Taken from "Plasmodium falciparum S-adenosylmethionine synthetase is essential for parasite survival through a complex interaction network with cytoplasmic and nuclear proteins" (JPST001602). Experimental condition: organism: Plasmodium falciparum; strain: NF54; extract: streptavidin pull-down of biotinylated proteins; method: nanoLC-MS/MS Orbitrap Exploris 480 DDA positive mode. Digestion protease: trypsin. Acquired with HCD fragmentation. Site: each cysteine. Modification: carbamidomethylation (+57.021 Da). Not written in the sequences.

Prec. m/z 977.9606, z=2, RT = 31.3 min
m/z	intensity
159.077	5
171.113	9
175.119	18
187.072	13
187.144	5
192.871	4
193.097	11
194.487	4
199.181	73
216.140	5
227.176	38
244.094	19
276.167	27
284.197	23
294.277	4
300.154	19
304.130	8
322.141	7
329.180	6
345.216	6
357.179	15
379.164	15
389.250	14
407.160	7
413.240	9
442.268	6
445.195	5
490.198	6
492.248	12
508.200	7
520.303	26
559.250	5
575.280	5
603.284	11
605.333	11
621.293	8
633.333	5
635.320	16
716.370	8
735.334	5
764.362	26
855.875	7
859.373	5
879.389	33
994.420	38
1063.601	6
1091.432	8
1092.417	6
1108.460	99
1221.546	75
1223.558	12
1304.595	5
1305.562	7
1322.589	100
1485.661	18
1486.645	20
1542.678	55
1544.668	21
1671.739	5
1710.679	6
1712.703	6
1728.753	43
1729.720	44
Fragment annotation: [(175.119, "y1"), (276.167, "y2"), (389.250, "y3"), (635.320, "y5"), (764.362, "y6"), (879.389, "y7"), (994.420, "y8"), (1108.460, "y9"), (1221.546, "y10"), (1322.589, "y11"), (1485.661, "y12"), (1542.678, "y13"), (1728.753, "y15"), (227.176, "b2"), (284.197, "b3"), (413.240, "b4"), (1091.432, "y9-NH3"), (1305.562, "y11-NH3"), (855.875, "y15-H2O 2+"), (716.370, "b7-H2O"), (199.181, "a2"), (159.077, "internal-GE-CO"), (171.113, "internal-LG"), (187.072, "internal-GE"), (244.094, "internal-GEG"), (300.154, "internal-LGE"), (304.130, "internal-GYT-H2O"), (322.141, "internal-GYT"), (329.180, "internal-TLN"), (357.179, "internal-LGEG"), (407.160, "internal-GEGY"), (492.248, "internal-YTLN")]
Assignment: ILGEGYTLNDDEDMITR
Probability correct: 0.99
Mods: none
Bond coverage: 14 of 16
Residues whose order the peaks leave open: D13-M14